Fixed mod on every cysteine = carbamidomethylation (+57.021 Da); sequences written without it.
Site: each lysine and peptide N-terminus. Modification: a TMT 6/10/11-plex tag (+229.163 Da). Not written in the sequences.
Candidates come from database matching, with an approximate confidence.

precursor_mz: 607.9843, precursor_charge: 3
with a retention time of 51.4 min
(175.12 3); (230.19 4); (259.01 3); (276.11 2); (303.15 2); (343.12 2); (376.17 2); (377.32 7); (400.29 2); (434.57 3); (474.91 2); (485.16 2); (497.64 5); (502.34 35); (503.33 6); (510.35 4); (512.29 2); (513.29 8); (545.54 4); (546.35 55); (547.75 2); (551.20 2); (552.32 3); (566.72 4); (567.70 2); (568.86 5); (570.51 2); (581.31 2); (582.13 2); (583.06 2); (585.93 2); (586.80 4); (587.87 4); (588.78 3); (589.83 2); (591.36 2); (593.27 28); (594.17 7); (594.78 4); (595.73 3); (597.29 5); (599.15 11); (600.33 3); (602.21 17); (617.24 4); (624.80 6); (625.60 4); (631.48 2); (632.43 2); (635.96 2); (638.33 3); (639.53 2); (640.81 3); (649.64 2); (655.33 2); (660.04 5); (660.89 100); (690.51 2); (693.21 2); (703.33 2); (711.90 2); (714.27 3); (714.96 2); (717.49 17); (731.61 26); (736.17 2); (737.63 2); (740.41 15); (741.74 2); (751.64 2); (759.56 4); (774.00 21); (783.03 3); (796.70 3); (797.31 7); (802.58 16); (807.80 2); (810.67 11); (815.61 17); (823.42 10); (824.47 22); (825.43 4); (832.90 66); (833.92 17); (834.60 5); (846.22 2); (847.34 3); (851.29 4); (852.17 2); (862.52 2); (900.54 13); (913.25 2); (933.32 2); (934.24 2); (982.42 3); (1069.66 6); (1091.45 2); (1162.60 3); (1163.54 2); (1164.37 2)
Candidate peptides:
  IGLFYMDNDLITR, carrying a sodium ion in place of a proton (+21.982 Da) at an undetermined site, 90%
Species: Homo sapiens; Measured neutral mass: 1820.931 Da
Ion assignments:
175.12: y_1
502.34: y_4
503.33: y_4 isotope
513.29: b_3
546.35: b_7++
602.21: prec-H2O+++
617.24: y_5
655.33: y_10++
660.89: b_9++
711.90: y_11++
717.49: b_10++
731.61: y_12-H2O++ or y_6
740.41: y_12++
774.00: b_11++
815.61: b_12-H2O++
823.42: b_5
824.47: b_12++
1162.60: y_9
1163.54: y_9 isotope

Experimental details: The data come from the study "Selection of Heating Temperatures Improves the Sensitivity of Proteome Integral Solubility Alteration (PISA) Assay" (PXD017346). Sampled organism(s): Homo sapiens. Sample details: material: cell line lysate. Enzyme: trypsin. Setup: Orbitrap Fusion, CID. Low-resolution MS/MS; allow 0.5 m/z on fragment masses.